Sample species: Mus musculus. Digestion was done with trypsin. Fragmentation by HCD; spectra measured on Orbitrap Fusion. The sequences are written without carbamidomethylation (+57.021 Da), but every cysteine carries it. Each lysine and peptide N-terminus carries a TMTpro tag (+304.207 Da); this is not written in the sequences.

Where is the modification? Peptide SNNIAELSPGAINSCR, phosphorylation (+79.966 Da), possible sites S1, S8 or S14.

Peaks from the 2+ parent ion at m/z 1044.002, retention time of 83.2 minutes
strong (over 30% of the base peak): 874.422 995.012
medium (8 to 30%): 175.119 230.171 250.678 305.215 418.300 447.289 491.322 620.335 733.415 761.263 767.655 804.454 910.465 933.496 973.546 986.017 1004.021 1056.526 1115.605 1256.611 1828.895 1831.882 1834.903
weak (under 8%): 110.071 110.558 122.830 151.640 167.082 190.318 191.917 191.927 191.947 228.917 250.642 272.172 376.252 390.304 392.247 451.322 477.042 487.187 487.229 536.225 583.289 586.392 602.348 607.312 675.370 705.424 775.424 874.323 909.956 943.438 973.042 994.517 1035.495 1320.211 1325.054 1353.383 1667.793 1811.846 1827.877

So it is S8: SNNIAELS(ph)PGAINSCR. When tested against y4+ at 536.225 and y8+ at 874.422, the placement at S8 holds and the placement at S14 does not. The assignment to S8 agrees with b3+ at 620.335, b4+ at 733.415 and b6+ at 933.496, while the assignment to S1 does not.

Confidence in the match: 99%
Marked peaks: y1+ = 175.119, whole tag = 305.215, b1+ = 392.247, y4+ = 536.225, b3+ = 620.335, a4+ = 705.424, b4+ = 733.415, b5+ = 804.454, y8+ = 874.422, b6+ = 933.496, y9-H3PO4+ = 943.438, precursor-H3PO4++ = 995.012, precursor-NH3++ = 1035.495, y10-H3PO4+ = 1056.526, b8-H3PO4+ = 1115.605, y12-H3PO4+ = 1256.611